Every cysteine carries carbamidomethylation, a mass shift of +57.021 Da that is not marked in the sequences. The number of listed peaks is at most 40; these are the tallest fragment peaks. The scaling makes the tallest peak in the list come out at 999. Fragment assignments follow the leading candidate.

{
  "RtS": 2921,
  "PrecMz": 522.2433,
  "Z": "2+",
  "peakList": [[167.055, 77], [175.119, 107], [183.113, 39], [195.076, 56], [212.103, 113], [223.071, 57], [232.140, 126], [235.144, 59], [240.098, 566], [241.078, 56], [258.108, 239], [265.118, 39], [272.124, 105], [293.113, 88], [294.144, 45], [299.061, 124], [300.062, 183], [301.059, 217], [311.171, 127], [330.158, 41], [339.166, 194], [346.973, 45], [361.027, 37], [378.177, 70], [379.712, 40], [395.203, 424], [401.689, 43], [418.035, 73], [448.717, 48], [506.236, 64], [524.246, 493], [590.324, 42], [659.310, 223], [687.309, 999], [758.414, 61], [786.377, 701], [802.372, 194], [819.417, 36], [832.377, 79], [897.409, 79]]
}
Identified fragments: y1 (175.119) | y2 (232.140) | y3 (395.203) | y4 (524.246) | y5 (687.309) | y6 (786.377) | b2 (258.108) | y3-NH3 (378.177) | y4-H2O (506.236) | y7-NH3 (897.409) | y7-H2O²⁺ (448.717) | b2-H2O (240.098) | b3-H2O (339.166) | int YE-CO (265.118) | int YE (293.113)
Best candidate: EQVYEYGR (99%)
Error: +0.1 ppm
Explained intensity: 66%
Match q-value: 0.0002
Protein: Heterodisulfide reductase subunit C (hdrC, O66717)
Organism: Aquifex aeolicus
Termini: one end was not made by the enzyme
Residues whose order the peaks leave open: E1-Q2

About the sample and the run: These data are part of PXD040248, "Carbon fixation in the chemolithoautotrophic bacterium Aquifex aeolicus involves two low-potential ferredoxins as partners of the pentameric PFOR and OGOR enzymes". Sampled organism(s): Aquifex aeolicus. Peptides were generated by digestion with trypsin. The fragmentation method was HCD, and the measurements were made on Q Exactive.